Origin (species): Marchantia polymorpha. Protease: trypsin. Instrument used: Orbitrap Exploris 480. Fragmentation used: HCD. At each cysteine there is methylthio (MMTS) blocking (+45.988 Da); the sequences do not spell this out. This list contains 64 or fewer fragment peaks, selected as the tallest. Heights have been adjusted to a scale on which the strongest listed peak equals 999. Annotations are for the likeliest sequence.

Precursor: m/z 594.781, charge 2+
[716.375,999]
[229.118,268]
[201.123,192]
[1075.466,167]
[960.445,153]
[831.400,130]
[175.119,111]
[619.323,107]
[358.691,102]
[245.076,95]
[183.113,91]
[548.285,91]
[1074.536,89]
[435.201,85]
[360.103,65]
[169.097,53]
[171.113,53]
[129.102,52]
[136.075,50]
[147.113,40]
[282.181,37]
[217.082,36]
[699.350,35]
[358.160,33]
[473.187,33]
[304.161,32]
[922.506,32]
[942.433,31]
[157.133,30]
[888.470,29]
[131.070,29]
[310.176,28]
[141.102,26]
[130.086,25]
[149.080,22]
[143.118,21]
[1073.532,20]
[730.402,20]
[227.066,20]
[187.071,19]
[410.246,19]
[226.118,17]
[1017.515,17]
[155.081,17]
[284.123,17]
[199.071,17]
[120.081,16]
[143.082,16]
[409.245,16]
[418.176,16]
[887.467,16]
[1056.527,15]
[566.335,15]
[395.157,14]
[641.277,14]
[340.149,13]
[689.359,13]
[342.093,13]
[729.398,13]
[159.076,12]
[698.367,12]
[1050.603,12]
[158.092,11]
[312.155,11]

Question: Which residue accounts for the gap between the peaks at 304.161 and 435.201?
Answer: The spacing comes out at 131.040. That corresponds to methionine (M), residue mass 131.040.

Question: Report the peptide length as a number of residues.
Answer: Number of residues: 10.

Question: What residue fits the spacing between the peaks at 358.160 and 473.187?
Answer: Observed 115.027, residue mass 115.027, matched to aspartate (D).

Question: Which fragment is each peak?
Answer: 175.119 (y_1 +R), 304.161 (y_2 +E), 435.201 (y_3 +M), 548.285 (y_4 +L), 619.323 (y_5 +A), 716.375 (y_6 +P), 358.691 (y_6 2+), 831.400 (y_7 +D), 960.445 (y_8 +E), 1075.466 (y_9 +D), 229.118 (b_2 +LD), 358.160 (b_3 +E), 473.187 (b_4 +D), 641.277 (b_6 +PA), 158.092 (y_1-NH3), 418.176 (y_3-NH3), 698.367 (y_6-H2O), 699.350 (y_6-NH3), 942.433 (y_8-H2O), 340.149 (b_3-H2O), 201.123 (a_2), 141.102 (PA-CO internal), 169.097 (PA internal), 217.082 (DE-CO internal), 227.066 (DE-H2O internal), 245.076 (DE internal), 282.181 (PAL internal), 284.123 (DPA internal), 342.093 (DED-H2O internal), 360.103 (DED internal)

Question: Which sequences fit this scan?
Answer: LDEDPALMER (99%)

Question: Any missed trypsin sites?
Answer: No missed cleavages.

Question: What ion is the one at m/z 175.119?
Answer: At m/z 175.119: y_1, corresponding to the last residue (R), charge 1+.

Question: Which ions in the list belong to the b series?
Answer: b2, b3, b4 and b6.